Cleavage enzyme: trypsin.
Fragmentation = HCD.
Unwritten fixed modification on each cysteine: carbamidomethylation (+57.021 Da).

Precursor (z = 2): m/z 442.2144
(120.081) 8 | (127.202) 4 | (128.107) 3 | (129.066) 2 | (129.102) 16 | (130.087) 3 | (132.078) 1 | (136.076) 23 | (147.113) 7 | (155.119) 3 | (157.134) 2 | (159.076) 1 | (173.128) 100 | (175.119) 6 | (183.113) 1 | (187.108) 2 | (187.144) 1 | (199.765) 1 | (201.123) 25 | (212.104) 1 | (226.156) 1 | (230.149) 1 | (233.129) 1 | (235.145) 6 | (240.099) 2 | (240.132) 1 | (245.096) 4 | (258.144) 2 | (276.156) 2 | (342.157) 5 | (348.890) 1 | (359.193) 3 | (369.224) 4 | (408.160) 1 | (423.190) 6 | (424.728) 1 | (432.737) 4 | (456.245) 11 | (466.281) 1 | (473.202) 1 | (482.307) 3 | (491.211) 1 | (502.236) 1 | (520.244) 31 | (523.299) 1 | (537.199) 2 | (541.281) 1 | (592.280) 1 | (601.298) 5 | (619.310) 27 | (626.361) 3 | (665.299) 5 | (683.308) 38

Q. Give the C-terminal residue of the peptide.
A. It is lysine (K).

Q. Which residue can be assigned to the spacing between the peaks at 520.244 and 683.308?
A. Between the peaks lies a gap of 163.064, matching tyrosine (Y), for which the residue mass is 163.063.

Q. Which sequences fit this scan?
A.
* TVYPM(+15.99)EK (98%)

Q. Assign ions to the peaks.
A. 129.102: y1-H2O, 130.087: y1-NH3, 136.076: Y immonium, 147.113: y1, 173.128: a2, 183.113: b2-H2O, 201.123: b2, 245.096: PM(+15.99) internal, 258.144: y2-H2O, 276.156: y2, 342.157: y5(2+), 359.193: y3-CH4SO, 408.160: YPM(+15.99) internal, 423.190: y3, 456.245: y4-CH4SO, 502.236: y4-H2O, 520.244: y4, 537.199: YPM(+15.99)E internal, 619.310: y5-CH4SO, 665.299: y5-H2O, 683.308: y5

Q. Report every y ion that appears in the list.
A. y1, y2, y3, y4 and y5.

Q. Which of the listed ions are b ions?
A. b2.

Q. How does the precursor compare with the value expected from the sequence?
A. Referenced to the computed m/z of 442.2151, the error is -1.6 ppm.

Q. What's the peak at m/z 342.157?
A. Ion y5(2+) is the peak at m/z 342.157: the last 5 residues (YPMEK), charge 2+.